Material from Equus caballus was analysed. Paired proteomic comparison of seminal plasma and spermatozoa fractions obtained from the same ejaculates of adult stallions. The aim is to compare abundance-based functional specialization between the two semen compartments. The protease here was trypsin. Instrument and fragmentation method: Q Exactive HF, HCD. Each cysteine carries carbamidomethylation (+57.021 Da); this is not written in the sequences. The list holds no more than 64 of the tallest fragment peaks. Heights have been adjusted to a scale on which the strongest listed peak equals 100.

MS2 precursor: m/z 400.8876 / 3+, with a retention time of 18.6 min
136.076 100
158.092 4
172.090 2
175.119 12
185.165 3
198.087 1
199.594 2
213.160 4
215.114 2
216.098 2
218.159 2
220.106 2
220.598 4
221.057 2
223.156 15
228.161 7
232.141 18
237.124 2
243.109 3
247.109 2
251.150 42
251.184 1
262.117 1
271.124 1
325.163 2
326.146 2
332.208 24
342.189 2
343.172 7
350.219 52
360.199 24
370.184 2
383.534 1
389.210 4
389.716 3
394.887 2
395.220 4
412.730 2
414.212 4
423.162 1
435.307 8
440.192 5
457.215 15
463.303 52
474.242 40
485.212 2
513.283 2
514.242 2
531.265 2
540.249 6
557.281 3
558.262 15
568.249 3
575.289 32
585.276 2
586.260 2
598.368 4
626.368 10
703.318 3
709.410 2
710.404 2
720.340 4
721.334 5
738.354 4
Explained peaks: 136.08 (Imm-Y) | 158.09 (y1-NH3+) | 172.09 (y3-NH3++) | 175.12 (y1+) | 185.17 (int(LV-CO)) | 198.09 (int(TN-H2O)) | 213.16 (int(LV)) | 215.11 (y2-NH3+) | 216.10 (int(TN)) | 223.16 (a2+) | 232.14 (y2+) | 243.11 (int(NQ)) | 251.15 (b2+) | 332.21 (b3-H2O+) | 342.19 (y3-H2O+) | 343.17 (y3-NH3+) | 350.22 (b3+) | 360.20 (y3+) | 394.89 (prec-H2O+++) | 435.31 (a4+) | 457.22 (y4-NH3+) | 463.30 (b4+) | 474.24 (y4+) | 557.28 (y5-H2O+) | 558.26 (y5-NH3+) | 575.29 (y5+) | 598.37 (a5+) | 626.37 (b5+) | 709.41 (b6-H2O+) | 720.34 (y6-H2O+) | 721.33 (y6-NH3+) | 738.35 (y6+)
Candidate: HLVIYTNQGR
Estimated probability: 0.99
Mods: none
Elemental formula: C53H85N17O15
Monoisotopic mass: 1199.6411 Da
Backbone bonds with an ion: 8 of 9
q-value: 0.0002
Taxon: Equus caballus
Observed mass: 1199.641 Da
Residues the ladder does not order: H1-L2